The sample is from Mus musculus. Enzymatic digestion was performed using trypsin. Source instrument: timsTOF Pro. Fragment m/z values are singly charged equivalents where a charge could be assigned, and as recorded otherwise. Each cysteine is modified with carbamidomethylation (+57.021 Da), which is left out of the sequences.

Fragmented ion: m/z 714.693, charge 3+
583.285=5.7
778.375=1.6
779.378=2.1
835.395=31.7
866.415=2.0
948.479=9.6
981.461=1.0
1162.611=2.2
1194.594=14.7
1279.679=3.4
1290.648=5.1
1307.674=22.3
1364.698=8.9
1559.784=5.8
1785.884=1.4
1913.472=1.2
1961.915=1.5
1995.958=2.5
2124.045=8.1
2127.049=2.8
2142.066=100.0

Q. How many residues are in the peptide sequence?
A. Peptide length = 17 residues.

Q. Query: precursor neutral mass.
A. Computed: 2141.057 Da. Method: (m/z − 1.00728) × 3.

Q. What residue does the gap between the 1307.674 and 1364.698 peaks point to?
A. Spacing 57.024 -> glycine (G), residue mass 57.021.

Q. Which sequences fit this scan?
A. KNNPEPWNK[hydroxyisobutyryl]LGPNEQYK
Conf.: 0.90

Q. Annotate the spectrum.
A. parent at 2142.066, y7 at 835.395, b10 at 1307.674, b9 at 1194.594, y8 at 948.479, b11 at 1364.698, y12 at 1559.784, b5 at 583.285, b10-NH3 at 1290.648, a10 at 1279.679, b16 at 1995.958, y9 at 1162.611, b7 at 866.415, y6 at 778.375, y14 at 1785.884

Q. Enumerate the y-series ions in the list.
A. y6, y7, y8, y9, y12 and y14.